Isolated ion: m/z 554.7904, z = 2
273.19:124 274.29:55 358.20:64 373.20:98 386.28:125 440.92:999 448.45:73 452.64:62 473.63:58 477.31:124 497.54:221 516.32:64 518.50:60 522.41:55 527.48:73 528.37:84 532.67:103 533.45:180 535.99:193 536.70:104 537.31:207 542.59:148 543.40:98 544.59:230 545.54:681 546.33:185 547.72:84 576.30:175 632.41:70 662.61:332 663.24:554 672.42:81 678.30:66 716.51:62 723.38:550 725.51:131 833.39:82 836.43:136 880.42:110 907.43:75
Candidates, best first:
- SNAIFVNTSR	99%
PTMs: none
Formula: C47H77N15O16
Theoretical neutral mass: 1107.5673 Da
Bond coverage: 5 of 9
Observed mass: 1107.566 Da
Residues whose order the peaks leave open: S1-N2, N7-R10
Assigned peaks:
precursor-18^2	545.54
y6	723.38
b5	533.45
y5	576.30
y7	836.43
b4	386.28
y4	477.31
b3	273.19
y8	907.43
b6	632.41
b5-17	516.32
a4	358.20

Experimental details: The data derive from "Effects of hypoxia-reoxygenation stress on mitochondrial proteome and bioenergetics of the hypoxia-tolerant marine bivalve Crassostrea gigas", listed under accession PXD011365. Taxonomy: Magallana gigas. Sample details: material: gill mitochondria; extract: phosphoprotein-enriched mitochondrial proteins. The protease used was trypsin. Low-resolution MS/MS; allow 0.5 m/z on fragment masses.